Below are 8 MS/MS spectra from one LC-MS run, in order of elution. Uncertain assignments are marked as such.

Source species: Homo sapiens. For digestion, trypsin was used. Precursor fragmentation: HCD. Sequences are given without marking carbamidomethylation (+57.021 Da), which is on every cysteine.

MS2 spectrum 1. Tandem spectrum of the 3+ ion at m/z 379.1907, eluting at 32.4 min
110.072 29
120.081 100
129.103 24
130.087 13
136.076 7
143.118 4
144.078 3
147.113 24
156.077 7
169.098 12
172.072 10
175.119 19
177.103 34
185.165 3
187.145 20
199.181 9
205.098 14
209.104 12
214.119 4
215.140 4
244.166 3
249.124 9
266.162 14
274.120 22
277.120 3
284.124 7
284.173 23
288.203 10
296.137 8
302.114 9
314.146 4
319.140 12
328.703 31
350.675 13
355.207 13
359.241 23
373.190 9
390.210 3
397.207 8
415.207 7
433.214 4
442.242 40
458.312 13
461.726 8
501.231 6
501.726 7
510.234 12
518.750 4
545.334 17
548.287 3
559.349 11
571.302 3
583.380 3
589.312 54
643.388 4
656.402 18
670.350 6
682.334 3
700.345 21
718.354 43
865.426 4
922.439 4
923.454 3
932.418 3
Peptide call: VNGFEFSAHK
Confidence: firm
Peak annotations:
110.07,immonium H
120.08,immonium F
129.10,y1-H2O
130.09,y1-NH3
144.08,int(NG-CO)
147.11,y1
172.07,int(NG)
177.10,int(GF-CO)
205.10,int(GF)
209.10,int(AH)
214.12,b2
249.12,int(FE-CO)
266.16,y2-H2O
277.12,int(FE)
284.17,y2
296.14,int(SAH)
319.14,int(NGF)
350.68,y6-H2O 2+
355.21,y3
373.19,parent-H2O 3+
433.21,y7 2+
442.24,y4
461.73,y8 2+
510.23,y9-NH3 2+
518.75,y9 2+
571.30,y5-H2O
589.31,y5
700.35,y6-H2O
718.35,y6
865.43,y7
922.44,y8

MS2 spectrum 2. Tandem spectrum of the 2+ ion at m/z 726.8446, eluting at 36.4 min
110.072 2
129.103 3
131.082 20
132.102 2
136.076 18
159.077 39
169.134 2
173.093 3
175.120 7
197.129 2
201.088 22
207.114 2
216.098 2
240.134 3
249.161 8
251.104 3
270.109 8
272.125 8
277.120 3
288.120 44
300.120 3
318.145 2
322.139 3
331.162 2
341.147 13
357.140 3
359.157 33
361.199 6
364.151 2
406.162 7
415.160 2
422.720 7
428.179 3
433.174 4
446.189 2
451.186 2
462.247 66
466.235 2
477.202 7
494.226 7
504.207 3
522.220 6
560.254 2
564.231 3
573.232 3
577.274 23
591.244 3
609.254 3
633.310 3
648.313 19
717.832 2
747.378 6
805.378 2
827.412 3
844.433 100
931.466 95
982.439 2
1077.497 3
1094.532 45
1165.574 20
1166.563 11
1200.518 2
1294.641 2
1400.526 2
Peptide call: SAEAYSPVAN(deam)TWR
Confidence: firm
Peak annotations:
131.08,a2
136.08,immonium Y
159.08,b2
169.13,int(PV-CO)
173.09,int(AE-CO)
175.12,y1
197.13,int(PV)
201.09,int(AE)
251.10,int(YS)
270.11,b3-H2O
272.13,int(AEA)
288.12,b3
322.14,int(AYS)
331.16,a4
341.15,b4-H2O
359.16,b4
361.20,y2
364.15,int(EAY)
422.72,y7 2+
451.19,int(EAYS)
462.25,y3
466.24,y8 2+
494.23,a5
504.21,b5-H2O
522.22,b5
577.27,y4
591.24,b6-H2O
609.25,b6
648.31,y5
717.83,parent-H2O 2+
747.38,y6
805.38,b8
827.41,y7-NH3
844.43,y7
931.47,y8
1077.50,y9-NH3
1094.53,y9
1165.57,y10

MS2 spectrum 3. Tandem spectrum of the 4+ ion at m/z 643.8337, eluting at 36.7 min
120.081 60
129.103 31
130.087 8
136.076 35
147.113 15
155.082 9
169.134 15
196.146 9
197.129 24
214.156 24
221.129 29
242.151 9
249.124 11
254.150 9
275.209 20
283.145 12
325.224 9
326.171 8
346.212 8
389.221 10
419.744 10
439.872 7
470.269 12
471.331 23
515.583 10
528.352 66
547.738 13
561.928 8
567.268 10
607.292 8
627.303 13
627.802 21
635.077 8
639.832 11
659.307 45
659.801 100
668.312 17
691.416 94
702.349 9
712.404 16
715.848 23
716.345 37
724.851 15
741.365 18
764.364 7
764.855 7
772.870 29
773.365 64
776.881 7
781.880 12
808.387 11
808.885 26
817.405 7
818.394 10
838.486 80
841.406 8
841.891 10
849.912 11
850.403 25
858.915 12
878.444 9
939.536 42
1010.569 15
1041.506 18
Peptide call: QLTLQHHM(ox)GSADLNATFYGPVKK
Confidence: firm
Peak annotations:
120.08,immonium F
129.10,y1-H2O
130.09,y1-NH3
136.08,immonium Y
147.11,y1
155.08,int(GP)
169.13,int(PV-CO)
197.13,int(PV)
214.16,a2
221.13,int(TF-CO)
242.15,b2
249.12,int(TF)
254.15,int(GPV)
275.21,y2
325.22,int(PVK)
326.17,b3-NH3
346.21,y6 2+
419.74,y7 2+
470.27,y8 2+
471.33,y4
528.35,y5
659.31,b12-H2O 2+
659.80,b12-NH3 2+
668.31,b12 2+
691.42,y6
715.85,b13-H2O 2+
716.35,b13-NH3 2+
724.85,b13 2+
772.87,b14-H2O 2+
773.37,b14-NH3 2+
781.88,b14 2+
808.39,b15-H2O 2+
808.89,b15-NH3 2+
838.49,y7
858.92,b16-H2O 2+
939.54,y8
1010.57,y9

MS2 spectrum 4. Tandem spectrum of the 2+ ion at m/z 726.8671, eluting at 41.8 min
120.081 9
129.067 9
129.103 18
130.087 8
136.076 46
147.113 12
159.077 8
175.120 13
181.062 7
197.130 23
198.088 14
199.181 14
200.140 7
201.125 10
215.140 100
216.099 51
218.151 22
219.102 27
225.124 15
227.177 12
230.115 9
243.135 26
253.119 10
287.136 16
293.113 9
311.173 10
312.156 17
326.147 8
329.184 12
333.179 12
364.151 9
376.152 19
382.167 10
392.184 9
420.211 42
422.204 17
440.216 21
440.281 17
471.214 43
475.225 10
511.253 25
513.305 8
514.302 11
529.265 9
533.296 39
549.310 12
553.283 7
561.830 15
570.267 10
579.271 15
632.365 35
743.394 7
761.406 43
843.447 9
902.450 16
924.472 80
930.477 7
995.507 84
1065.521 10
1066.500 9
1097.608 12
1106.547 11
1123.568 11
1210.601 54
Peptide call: Q(deam)ISQAYEVLSDAK
Confidence: firm
Peak annotations:
129.10,y1-H2O
130.09,y1-NH3
136.08,immonium Y
147.11,y1
198.09,int(SQ-H2O)
200.14,y2-H2O
201.13,y2-NH3
215.14,a2
216.10,int(SQ)
218.15,y2
225.12,b2-H2O
243.14,b2
287.14,int(SQA)
293.11,int(YE)
311.17,int(ISQ-H2O)
312.16,b3-H2O
329.18,int(ISQ)
333.18,y3
364.15,int(AYE)
392.18,int(YEV)
420.21,y4
440.22,b4-H2O
511.25,b5-H2O
529.27,b5
533.30,y5
553.28,y10-H2O 2+
632.37,y6
743.39,y7-H2O
761.41,y7
924.47,y8
995.51,y9
1106.55,y10-NH3
1123.57,y10
1210.60,y11

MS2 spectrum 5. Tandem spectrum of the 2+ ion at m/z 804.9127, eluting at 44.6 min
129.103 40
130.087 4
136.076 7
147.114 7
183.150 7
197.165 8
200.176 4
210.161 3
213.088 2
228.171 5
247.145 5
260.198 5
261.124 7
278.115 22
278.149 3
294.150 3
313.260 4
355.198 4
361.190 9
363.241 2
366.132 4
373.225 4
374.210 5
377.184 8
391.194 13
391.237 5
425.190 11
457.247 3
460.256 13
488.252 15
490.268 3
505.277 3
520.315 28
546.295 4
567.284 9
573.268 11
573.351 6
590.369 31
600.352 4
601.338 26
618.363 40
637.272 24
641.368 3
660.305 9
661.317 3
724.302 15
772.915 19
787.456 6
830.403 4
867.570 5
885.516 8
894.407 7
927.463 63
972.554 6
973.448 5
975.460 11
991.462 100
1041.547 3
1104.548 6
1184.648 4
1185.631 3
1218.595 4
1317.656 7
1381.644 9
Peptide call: KVYNIPGISPDMM(ox)K
Confidence: tentative
Could also be: KVYNIPGISPDM(ox)MK (tentative)
The peaks do not settle the modification site.
Peak annotations for the first candidate:
129.10,y1-H2O
130.09,y1-NH3
136.08,immonium Y
147.11,y1
200.18,a2
210.16,b2-H2O
213.09,int(PD)
228.17,b2
278.12,int(YN)
294.15,y2
355.20,int(PGIS)
361.19,y3-CH4SO
363.24,a3
373.23,b3-H2O
374.21,b3-NH3
377.18,int(VYN)
391.24,b3
425.19,y3
488.25,b4-NH3
490.27,int(VYNI)
505.28,b4
590.37,a5
600.35,b5-H2O
601.34,b5-NH3
618.36,b5
637.27,y5
660.31,y6-CH4SO
724.30,y6
772.92,parent-CH4SO 2+
885.52,b8
894.41,y8
927.46,y9-CH4SO
972.55,b9
973.45,y9-H2O
991.46,y9
1104.55,y10
1184.65,b11
1218.60,y11
1317.66,y12-CH4SO
1381.64,y12

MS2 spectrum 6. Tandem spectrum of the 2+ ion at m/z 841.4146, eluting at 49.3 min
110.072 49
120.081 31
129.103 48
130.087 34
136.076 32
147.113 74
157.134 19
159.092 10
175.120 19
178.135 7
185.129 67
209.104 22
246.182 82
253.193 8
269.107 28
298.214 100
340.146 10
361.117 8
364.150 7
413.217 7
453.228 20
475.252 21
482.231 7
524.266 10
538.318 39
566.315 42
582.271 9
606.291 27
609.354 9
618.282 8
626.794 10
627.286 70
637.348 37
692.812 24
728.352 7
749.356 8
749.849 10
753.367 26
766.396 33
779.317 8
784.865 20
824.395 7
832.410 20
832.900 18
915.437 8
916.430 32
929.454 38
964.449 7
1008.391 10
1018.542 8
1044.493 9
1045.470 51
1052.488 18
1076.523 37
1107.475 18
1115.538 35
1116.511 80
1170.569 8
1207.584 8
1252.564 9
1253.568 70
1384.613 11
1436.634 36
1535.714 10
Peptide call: LALMHAEYFMNN(deam)VK
Confidence: firm
Peak annotations:
110.07,immonium H
120.08,immonium F
129.10,y1-H2O
130.09,y1-NH3
136.08,immonium Y
147.11,y1
157.13,a2
185.13,b2
209.10,int(HA)
246.18,y2
269.11,int(MH)
298.21,b3
340.15,int(MHA)
361.12,int(MNN(deam))
364.15,int(AEY)
453.23,int(ALMH)
475.25,y4
538.32,a5
566.32,b5
606.29,y5
609.35,a6
618.28,y10-H2O 2+
627.29,y10 2+
637.35,b6
692.81,y11 2+
749.36,y12 2+
753.37,y6
766.40,b7
784.87,y13 2+
832.41,parent-H2O 2+
832.90,parent-NH3 2+
916.43,y7
929.45,b8
1045.47,y8
1076.52,b9
1116.51,y9
1207.58,b10
1253.57,y10
1384.61,y11
1436.63,b12
1535.71,b13

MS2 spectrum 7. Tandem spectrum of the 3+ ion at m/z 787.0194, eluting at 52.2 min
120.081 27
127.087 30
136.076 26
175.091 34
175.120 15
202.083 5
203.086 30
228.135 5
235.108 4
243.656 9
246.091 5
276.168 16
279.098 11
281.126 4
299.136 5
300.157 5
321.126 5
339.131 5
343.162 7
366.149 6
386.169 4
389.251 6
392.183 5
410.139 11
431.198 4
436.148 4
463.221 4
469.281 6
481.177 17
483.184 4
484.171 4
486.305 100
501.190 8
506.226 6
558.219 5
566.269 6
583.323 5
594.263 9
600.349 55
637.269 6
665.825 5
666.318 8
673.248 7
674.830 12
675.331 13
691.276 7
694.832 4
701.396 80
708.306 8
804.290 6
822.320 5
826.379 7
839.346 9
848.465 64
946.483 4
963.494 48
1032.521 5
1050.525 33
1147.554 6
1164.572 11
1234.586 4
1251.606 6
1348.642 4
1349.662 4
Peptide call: AMYDLNMN(deam)GPSNSDFTNPLTR
Confidence: firm
Peak annotations:
120.08,immonium F
136.08,immonium Y
175.09,a2
175.12,y1
202.08,int(SN)
203.09,b2
228.14,int(LN)
243.66,y4 2+
246.09,int(NM)
276.17,y2
279.10,int(YD)
281.13,int(PSN-H2O)
299.14,int(PSN)
343.16,int(DLN)
366.15,b3
386.17,int(PSNS)
389.25,y3
392.18,int(YDL)
410.14,int(MYD)
469.28,y4-NH3
481.18,b4
486.31,y4
506.23,int(YDLN)
566.27,a5
583.32,y5-NH3
594.26,b5
600.35,y5
665.83,y12-H2O 2+
666.32,y12-NH3 2+
674.83,y12 2+
675.33,y12 2+ isotope
691.28,b6-NH3
694.83,y13-NH3 2+
701.40,y6
708.31,b6
822.32,b7-NH3
826.38,y15 2+
839.35,b7
848.47,y7
963.49,y8
1032.52,y9-H2O
1050.53,y9
1164.57,y10
1251.61,y11

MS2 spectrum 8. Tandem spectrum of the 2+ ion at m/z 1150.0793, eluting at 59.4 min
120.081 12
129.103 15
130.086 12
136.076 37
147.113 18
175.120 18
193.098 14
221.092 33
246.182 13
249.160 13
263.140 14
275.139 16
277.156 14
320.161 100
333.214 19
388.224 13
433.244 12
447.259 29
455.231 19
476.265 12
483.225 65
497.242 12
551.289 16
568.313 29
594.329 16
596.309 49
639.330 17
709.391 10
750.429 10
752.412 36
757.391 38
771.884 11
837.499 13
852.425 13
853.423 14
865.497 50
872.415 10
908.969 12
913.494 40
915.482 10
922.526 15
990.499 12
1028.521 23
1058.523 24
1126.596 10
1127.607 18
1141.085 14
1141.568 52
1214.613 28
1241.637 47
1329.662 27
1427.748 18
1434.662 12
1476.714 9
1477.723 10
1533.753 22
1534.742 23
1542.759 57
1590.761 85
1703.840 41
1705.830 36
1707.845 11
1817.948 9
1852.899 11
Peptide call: GYVYIIGGFDSVDYFNSVKR
Confidence: firm
Peak annotations:
120.08,immonium F
136.08,immonium Y
175.12,y1
193.10,a2
221.09,b2
249.16,int(YI-CO)
263.14,int(YV)
277.16,int(YI)
320.16,b3
447.26,int(YIIG)
455.23,a4
483.23,b4
568.31,a5
596.31,b5
709.39,b6
750.43,y6
852.43,y15 2+
908.97,y16 2+
913.49,y7
990.50,y17 2+
1028.52,y8
1141.57,parent-NH3 2+
1214.61,y10
1329.66,y11
1476.71,y12
1477.72,y12 isotope
1533.75,y13
1590.76,y14
1703.84,y15